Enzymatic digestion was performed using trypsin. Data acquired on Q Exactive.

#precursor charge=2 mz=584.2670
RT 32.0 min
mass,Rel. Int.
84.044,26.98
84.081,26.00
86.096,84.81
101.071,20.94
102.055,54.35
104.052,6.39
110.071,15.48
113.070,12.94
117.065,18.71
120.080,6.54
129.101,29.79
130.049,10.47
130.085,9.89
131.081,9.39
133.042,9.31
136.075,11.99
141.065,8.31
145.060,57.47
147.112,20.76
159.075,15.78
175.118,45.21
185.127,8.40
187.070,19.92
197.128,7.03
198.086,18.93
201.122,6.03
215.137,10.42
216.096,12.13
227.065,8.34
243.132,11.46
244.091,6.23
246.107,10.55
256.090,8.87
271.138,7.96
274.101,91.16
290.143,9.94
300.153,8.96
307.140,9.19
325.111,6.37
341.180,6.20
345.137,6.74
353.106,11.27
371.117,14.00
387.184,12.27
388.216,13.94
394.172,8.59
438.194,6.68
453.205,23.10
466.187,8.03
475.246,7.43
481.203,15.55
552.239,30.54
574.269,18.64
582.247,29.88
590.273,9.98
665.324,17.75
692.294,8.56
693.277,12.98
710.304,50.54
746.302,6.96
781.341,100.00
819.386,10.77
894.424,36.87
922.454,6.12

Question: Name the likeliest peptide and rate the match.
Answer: SGELAQEYDR (very high, 99%)

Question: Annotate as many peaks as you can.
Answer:
ion	m/z
y6	781.34
b3	274.10
immonium L/I	86.10
b2	145.06
immonium E	102.06
y5	710.30
y1	175.12
y7	894.42
y4	582.25
immonium E-H2O	84.04
y3	453.21
immonium Q	101.07
internal-GE	187.07
a2	117.07
y5-NH3	693.28
b4	387.18
immonium Y	136.08
internal-EL	243.13
a3	246.11
internal-EL-CO	215.14
y2	290.14
internal-GEL	300.15
b3-H2O	256.09
y5-H2O	692.29
internal-LA	185.13
Apparently also in the isolation window: GTGMDIDSPSGK, charge 2, m/z 582.76; its peaks: y1 147.11, b2 159.08, b3 216.10, y4 388.22, y5 475.25, y6 590.27